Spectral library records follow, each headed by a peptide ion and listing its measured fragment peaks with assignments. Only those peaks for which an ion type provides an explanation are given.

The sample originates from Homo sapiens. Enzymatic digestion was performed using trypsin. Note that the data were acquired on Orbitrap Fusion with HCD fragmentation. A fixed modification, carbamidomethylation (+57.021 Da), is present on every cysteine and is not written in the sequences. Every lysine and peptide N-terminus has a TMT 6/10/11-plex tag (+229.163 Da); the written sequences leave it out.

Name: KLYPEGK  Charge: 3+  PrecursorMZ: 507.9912
136.07 20 Y immonium
230.17 100 intact tag
294.22 37 b1²⁺
330.20 9 y4²⁺
350.76 53 b2²⁺
376.28 15 y1
432.29 41 b3²⁺
562.34 21 y3
587.43 18 b1
659.39 92 y4
700.51 16 b2
822.45 17 y5
835.58 9 a3
863.58 11 b3
935.54 8 y6
Match confidence: 99%

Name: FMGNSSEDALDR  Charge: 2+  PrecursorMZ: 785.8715
158.09 13 y1-NH3
175.12 100 y1
230.17 91 intact tag
273.12 15 y2-NH3
290.15 4 y2
332.11 4 int. SED
349.24 21 a1
377.24 34 b1
386.20 7 y3-NH3
474.27 72 y4
480.28 6 a2
508.28 15 b2
565.30 9 b3
589.29 12 y5
651.35 4 a4
679.34 15 b4
738.38 4 a5
748.37 4 b5-H2O
766.37 10 b5
776.87 4 prec-H2O²⁺
777.35 7 prec-NH3²⁺
805.38 5 y7
835.40 4 b6-H2O
853.40 7 b6
892.40 7 y8
954.45 4 a7
982.45 7 b7
989.41 5 y9-NH3
1006.44 3 y9
1063.46 15 y10
1080.45 5 b8-NH3
1097.48 43 b8
1168.50 13 b9
1194.50 18 y11
1281.59 4 b10
1396.61 18 b11
Match confidence: 99%

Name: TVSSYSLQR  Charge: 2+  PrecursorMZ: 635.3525
136.08 11 Y immonium
158.09 5 y1-NH3
175.12 26 y1
230.17 100 intact tag
303.22 5 a1
331.22 8 b1
517.31 5 b3
604.35 7 b4
666.35 21 y5
767.41 7 b5
836.44 6 b6-H2O
840.43 7 y7
854.45 12 b6
939.49 7 y8
1095.57 6 b8
Match confidence: 99%